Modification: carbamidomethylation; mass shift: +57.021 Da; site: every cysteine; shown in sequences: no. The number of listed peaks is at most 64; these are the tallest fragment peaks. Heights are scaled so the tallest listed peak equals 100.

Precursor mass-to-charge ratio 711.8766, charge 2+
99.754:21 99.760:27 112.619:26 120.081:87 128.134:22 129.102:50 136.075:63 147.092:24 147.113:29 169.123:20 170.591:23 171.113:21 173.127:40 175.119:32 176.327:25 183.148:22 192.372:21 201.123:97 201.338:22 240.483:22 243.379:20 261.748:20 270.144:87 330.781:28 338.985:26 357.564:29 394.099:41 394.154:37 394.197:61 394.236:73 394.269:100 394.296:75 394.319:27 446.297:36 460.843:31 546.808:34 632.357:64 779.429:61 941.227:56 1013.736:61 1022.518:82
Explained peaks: 147.113 [y1]; 446.297 [y4]; 632.357 [y6]; 779.429 [y7]; 1022.518 [y9]; 201.123 [b2]; 129.102 [y1-H2O]; 270.144 [b3-H2O]; 173.127 [a2]; 120.081 [immonium F]
Shortlist:
* LSSLDQFADSLVK, near certain
PTMs: none
Precursor mass error: -1.1 ppm
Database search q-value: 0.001
Measured neutral mass: 1421.739 Da
Order not shown by the fragments: L1-S2, S3-L4, D5-Q6, A8-D9, S10-V12

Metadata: Material from Schistosoma mansoni was analysed. Protease: trypsin. The spectra were recorded on Q Exactive HF.